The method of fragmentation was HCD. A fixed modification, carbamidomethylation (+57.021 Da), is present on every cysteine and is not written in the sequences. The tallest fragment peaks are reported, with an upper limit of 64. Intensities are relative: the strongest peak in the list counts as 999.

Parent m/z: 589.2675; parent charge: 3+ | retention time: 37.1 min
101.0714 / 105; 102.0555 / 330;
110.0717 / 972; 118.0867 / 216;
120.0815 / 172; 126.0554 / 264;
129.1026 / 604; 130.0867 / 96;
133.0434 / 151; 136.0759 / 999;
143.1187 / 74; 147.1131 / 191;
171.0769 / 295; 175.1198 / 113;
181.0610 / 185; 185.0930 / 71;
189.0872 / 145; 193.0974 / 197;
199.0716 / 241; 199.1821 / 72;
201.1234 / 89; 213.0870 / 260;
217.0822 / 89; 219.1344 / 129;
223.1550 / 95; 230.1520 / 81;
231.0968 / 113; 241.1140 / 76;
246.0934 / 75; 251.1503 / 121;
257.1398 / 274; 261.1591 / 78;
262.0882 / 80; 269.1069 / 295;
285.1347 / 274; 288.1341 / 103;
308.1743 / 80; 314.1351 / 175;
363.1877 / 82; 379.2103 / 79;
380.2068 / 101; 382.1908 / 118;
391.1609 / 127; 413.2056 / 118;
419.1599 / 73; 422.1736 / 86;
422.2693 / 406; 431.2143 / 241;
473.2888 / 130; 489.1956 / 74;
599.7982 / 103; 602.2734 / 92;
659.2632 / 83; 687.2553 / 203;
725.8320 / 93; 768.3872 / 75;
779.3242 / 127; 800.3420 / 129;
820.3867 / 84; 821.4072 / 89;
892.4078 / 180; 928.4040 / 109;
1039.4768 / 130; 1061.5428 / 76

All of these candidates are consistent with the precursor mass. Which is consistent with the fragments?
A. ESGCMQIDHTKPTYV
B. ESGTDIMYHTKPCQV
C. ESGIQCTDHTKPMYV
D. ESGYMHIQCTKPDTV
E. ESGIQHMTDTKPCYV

Which one? D, ESGYMHIQCTKPDTV. Ion matches (b and y): 3 for A, 2 for B, 2 for C, 6 for D and 2 for E.

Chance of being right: 99%
What each peak is: 118.09 -> y1, 219.13 -> y2, 431.21 -> y4, 820.39 -> y7, 599.80 -> y10^2+, 217.08 -> b2, 201.12 -> y2-H2O, 413.21 -> y4-H2O, 199.07 -> b2-H2O, 419.16 -> b4-H2O, 687.26 -> b6-H2O, 800.34 -> b7-H2O, 928.40 -> b8-H2O, 102.06 -> a1, 189.09 -> a2, 314.14 -> internal-PDT, 379.21 -> internal-HIQ, 382.19 -> internal-MHI, 489.20 -> internal-GYMH, 101.07 -> imm. Q, 110.07 -> imm. H, 133.04 -> imm. C(cam), 136.08 -> imm. Y